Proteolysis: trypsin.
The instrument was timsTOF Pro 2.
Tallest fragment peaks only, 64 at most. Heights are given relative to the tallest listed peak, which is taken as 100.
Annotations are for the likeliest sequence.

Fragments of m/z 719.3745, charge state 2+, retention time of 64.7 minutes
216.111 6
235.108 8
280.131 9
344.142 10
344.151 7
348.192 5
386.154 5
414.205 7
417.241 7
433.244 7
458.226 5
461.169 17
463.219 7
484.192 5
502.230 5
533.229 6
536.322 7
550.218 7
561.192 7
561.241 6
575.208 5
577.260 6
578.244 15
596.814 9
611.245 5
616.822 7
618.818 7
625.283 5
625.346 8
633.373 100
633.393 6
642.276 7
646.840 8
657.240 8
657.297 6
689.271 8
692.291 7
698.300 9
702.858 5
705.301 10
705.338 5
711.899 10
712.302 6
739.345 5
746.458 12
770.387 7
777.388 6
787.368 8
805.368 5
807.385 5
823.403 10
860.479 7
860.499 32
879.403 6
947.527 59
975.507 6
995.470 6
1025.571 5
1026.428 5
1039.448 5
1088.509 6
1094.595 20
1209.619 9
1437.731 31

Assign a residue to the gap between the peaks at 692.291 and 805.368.
The gap equals 113.077 and corresponds to leucine or isoleucine (L/I), which has a residue mass of 113.084.

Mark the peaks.
y4 536.322
y5 633.373
y6 746.458
y7 860.499
y8 947.527
y9 1094.595
y10 1209.619
b3 344.142
b5 578.244
b6 692.291
b7 805.368
y10-NH3 2+ 596.814
b7-H2O 787.368
precursor 1437.731
int. FS 235.108

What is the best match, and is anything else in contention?
#1 VEDFSNLPLTFR, probability 0.99

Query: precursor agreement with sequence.
Expected m/z 719.3723; deviation +3.1 ppm.

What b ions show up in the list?
b3, b5, b6 and b7.